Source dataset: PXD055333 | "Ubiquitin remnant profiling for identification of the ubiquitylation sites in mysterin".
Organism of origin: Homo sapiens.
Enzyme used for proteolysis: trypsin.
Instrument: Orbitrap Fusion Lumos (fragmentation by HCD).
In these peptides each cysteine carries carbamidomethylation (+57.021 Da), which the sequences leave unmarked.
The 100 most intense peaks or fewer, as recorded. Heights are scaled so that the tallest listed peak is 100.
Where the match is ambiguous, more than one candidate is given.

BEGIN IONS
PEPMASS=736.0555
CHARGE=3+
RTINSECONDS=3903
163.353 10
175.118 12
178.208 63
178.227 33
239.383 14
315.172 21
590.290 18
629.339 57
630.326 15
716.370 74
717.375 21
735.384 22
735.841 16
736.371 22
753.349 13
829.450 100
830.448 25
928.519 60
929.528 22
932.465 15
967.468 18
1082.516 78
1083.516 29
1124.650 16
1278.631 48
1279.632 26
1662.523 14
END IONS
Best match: KYEQGFITDPVVLSPK(gg)DR (confidence 90%)
Modified residues: a diglycine remnant of ubiquitin on K16
Theoretical neutral mass: 2205.1430 Da
Intensity explained: 72%
Backbone bonds with an ion: 8 of 17
From protein: Inosine-5'-monophosphate dehydrogenase 2 (IMPDH2, P12268)
Location: 109-126
Stretches of unproven order: K1-F6, I7-D9, P15-D17
Matched peaks: 175.118 (y1); 629.339 (y4); 315.172 (y4²⁺); 716.370 (y5); 829.450 (y6); 928.519 (y7); 1124.650 (y9); 753.349 (b6); 1082.516 (b9); 590.290 (b10²⁺); 1278.631 (b11); 717.375 (y5 iso1); 830.448 (y6 iso1); 929.528 (y7 iso1); 1083.516 (b9 iso1); 1279.632 (b11 iso1)